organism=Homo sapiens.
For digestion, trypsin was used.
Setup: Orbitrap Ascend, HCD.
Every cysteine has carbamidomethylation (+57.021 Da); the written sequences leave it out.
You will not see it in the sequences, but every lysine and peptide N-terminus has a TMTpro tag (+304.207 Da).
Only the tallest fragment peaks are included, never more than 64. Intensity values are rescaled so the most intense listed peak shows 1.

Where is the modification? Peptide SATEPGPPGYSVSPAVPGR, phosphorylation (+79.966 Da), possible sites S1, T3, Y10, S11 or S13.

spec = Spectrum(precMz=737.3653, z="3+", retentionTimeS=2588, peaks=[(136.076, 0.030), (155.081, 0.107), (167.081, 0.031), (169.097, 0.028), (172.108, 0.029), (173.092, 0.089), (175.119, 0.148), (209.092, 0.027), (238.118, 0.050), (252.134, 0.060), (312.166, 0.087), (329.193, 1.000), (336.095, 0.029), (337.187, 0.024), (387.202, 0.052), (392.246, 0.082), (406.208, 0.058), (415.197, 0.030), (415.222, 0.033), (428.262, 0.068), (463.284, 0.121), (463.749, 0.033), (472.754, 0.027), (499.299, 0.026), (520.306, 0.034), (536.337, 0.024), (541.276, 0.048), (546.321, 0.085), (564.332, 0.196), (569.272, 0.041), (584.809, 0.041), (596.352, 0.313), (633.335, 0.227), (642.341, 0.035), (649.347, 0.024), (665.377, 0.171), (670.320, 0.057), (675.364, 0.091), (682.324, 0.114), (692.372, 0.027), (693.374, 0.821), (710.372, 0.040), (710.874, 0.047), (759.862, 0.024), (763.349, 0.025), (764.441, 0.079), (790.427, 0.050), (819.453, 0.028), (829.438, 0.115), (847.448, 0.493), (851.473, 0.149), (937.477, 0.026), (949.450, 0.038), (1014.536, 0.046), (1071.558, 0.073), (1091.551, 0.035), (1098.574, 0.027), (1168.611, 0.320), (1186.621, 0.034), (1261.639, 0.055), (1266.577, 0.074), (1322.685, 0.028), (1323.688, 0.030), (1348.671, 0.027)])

Localized to S13: SATEPGPPGYSVS[+79.9663]PAVPGR. Compatible with y7 at 763.349 and b11 at 1348.671: S13. Not compatible: S11. S13, not Y10, is consistent with y9 at 949.450, b10 at 1261.639 and b11 at 1348.671. Evidence: b3 at 564.332, b4 at 693.374 and b6 at 847.448. Fits S13. Does not fit T3.

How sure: confident
Explained peaks: 175.12 -> y1; 329.19 -> y3; 428.26 -> y4; 499.30 -> y5; 596.35 -> y6; 763.35 -> y7; 949.45 -> y9; 1266.58 -> y12; 682.32 -> y13++; 392.25 -> b1; 463.28 -> b2; 564.33 -> b3; 693.37 -> b4; 790.43 -> b5; 847.45 -> b6; 1098.57 -> b9; 1261.64 -> b10; 1348.67 -> b11; 312.17 -> y3-NH3; 665.38 -> y7-H3PO4; 764.44 -> y8-H3PO4; 851.47 -> y9-H3PO4; 1014.54 -> y10-H3PO4; 1071.56 -> y11-H3PO4; 1168.61 -> y12-H3PO4; 584.81 -> y12-H3PO4++; 633.34 -> y13-H3PO4++; 1322.69 -> y14-H3PO4; 710.37 -> y15-H3PO4++; 546.32 -> b3-H2O; 675.36 -> b4-H2O; 829.44 -> b6-H2O; 536.34 -> a3; 819.45 -> a6; 155.08 -> int PG; 169.10 -> int PA; 173.09 -> int AT; 252.13 -> int PGP; 336.10 -> int S[+79.9663]PA; 406.21 -> int PGPPG; 415.20 -> int PPGY; 569.27 -> int PGPPGY; 136.08 -> imm. Y; 710.87 -> y15-H3PO4++ iso1; 1323.69 -> y14-H3PO4 iso1